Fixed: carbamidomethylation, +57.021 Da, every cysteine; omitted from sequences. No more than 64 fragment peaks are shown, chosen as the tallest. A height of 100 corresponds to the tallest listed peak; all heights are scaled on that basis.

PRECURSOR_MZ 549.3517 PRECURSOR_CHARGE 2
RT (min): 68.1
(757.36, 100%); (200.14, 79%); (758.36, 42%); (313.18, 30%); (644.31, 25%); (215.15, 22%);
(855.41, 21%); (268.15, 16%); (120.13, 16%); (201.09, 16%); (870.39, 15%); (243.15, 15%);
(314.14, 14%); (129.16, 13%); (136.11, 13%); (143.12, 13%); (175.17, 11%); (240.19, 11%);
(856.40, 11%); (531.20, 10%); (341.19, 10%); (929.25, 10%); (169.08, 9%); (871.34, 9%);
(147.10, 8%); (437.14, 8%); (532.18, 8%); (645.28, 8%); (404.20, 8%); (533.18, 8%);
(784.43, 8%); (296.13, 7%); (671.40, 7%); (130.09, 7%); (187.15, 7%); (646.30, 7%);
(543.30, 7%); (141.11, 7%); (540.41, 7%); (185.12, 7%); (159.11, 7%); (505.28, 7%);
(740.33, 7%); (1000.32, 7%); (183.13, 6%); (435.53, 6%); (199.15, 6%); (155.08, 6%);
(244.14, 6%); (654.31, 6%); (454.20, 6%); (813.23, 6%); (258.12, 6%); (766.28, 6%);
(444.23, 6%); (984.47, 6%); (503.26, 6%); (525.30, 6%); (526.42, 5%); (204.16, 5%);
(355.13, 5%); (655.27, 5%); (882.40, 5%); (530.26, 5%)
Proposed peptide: LEALQVLIAK [very high]
Share of listed intensity explained: 31%
Organism: Exaiptasia diaphana
Annotated peaks: 200.14: y2-H2O; 313.18: y3-H2O; 215.15: a2; 855.41: y8; 243.15: b2; 129.16: y1-H2O; 856.40: y8 iso1; 147.10: y1; 784.43: y7; 296.13: b3-H2O; 671.40: y6; 543.30: y5; 540.41: precursor-H2O²⁺; 444.23: y4; 984.47: y9

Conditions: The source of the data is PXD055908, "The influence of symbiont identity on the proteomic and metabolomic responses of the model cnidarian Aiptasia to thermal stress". The sample comes from Exaiptasia diaphana. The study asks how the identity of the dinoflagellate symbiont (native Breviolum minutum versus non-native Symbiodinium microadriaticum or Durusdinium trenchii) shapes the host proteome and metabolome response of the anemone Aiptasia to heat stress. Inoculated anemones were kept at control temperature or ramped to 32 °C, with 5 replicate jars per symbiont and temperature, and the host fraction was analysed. The sample: material: host tissue fraction (symbionts removed). The protease used was trypsin. MS2 spectra: HCD, acquired on Orbitrap Fusion Lumos. Expect fragment mass errors of up to 0.5 m/z.